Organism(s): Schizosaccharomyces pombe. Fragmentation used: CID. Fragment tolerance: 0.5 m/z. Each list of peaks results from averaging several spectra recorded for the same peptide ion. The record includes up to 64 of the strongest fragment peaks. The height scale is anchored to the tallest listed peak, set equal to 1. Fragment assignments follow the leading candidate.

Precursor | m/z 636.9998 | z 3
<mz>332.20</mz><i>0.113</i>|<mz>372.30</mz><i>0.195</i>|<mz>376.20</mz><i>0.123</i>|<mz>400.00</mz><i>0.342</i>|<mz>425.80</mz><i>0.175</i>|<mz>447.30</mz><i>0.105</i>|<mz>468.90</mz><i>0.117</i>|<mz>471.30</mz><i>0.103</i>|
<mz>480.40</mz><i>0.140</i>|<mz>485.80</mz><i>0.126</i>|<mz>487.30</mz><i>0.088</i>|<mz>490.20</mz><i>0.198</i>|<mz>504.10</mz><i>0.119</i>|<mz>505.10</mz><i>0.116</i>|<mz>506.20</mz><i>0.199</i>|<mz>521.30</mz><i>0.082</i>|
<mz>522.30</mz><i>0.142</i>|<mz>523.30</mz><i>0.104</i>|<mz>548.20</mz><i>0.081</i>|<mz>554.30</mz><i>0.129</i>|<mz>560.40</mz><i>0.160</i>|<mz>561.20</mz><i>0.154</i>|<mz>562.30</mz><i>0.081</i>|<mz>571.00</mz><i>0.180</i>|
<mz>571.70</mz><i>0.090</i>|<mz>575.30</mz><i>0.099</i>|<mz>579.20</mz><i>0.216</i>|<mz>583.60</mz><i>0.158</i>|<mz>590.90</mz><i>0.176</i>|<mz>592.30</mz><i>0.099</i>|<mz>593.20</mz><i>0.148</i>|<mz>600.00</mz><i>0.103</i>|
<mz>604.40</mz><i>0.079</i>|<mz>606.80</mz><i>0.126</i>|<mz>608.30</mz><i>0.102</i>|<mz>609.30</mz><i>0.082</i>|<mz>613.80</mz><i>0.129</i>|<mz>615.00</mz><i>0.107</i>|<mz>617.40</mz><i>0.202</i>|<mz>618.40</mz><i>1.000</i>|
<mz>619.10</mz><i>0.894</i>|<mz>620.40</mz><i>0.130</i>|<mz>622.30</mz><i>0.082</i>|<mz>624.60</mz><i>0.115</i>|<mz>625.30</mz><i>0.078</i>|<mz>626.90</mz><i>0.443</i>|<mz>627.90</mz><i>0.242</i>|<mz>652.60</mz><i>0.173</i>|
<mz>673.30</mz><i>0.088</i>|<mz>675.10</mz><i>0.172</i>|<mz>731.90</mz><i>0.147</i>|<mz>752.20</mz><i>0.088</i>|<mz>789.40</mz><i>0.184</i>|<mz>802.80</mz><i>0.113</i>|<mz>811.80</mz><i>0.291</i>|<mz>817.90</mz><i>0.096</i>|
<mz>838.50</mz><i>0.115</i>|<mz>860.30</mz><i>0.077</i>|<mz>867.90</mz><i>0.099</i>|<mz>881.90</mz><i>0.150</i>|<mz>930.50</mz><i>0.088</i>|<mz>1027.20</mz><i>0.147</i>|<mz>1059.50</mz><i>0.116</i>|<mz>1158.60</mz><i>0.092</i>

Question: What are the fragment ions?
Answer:
* 332.20 = y3
* 376.20 = b7^2+
* 425.80 = b8^2+
* 447.30 = y4
* 490.20 = b9^2+
* 554.30 = b10^2+
* 560.40 = y5
* 618.40 = b11^2+
* 673.30 = y6
* 731.90 = b13^2+
* 789.40 = b14^2+
* 817.90 = b15^2+
* 881.90 = b16^2+
* 930.50 = y8
* 1059.50 = y9
* 1158.60 = y10

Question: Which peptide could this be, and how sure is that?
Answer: TGKPMHVVEQELLDGQK
Reliability: 0.99